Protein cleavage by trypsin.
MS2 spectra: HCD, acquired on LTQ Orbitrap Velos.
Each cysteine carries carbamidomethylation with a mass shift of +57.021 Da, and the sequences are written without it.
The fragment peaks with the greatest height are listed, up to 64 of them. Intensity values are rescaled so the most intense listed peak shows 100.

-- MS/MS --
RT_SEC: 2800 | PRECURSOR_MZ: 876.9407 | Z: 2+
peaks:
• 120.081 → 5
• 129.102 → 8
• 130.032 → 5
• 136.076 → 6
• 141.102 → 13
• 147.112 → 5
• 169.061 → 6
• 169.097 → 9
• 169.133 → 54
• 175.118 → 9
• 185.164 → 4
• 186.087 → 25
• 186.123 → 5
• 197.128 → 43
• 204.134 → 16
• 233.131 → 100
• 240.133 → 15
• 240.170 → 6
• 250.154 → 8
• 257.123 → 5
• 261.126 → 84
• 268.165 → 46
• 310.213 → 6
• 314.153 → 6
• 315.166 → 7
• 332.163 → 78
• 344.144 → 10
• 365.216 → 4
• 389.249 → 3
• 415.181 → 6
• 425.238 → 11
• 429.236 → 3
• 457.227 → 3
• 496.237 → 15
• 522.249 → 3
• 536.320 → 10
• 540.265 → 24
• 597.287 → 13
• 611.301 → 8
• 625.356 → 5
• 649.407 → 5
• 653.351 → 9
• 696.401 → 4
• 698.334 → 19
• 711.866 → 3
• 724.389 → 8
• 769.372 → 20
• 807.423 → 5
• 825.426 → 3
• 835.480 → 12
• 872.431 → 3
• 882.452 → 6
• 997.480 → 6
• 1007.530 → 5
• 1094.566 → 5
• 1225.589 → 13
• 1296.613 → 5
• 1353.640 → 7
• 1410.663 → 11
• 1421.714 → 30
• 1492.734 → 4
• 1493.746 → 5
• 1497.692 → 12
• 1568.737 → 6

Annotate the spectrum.
129.102 [y1-H2O], 136.076 [imm Y], 141.102 [internal-AP-CO], 147.112 [y1], 169.097 [internal-AP], 186.123 [y2-H2O], 197.128 [b2-CH4SO], 204.134 [y2], 233.131 [a2], 261.126 [b2], 268.165 [b3-CH4SO], 310.213 [internal-PVL], 314.153 [b3-H2O], 315.166 [y3-H2O], 332.163 [b3], 344.144 [internal-LDD], 365.216 [b4-CH4SO], 415.181 [internal-DDIA], 425.238 [internal-PVLD], 457.227 [internal-LDDI], 496.237 [y4], 540.265 [internal-PVLDD], 597.287 [y5], 653.351 [internal-PVLDDI], 698.334 [y6], 769.372 [y7], 807.423 [b8-CH4SO], 882.452 [y8], 997.480 [y9], 1225.589 [y11], 1421.714 [y13]

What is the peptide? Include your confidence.
M[Oxidation]IAPVLDDIATTYEGK
Estimated confidence: firm, 99%
Also possible: none close

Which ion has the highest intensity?
The ion a2 accounts for m/z 233.131: the first 2 residues (MI), charge 1+, minus CO.

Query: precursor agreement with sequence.
Theoretical m/z 876.9399; mass error +1.0 ppm.

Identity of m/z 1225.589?
That peak, m/z 1225.589, is y11: the last 11 residues (LDDIATTYEGK), charge 1+.

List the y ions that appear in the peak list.
y1, y2, y4, y5, y6, y7, y8, y9, y11 and y13.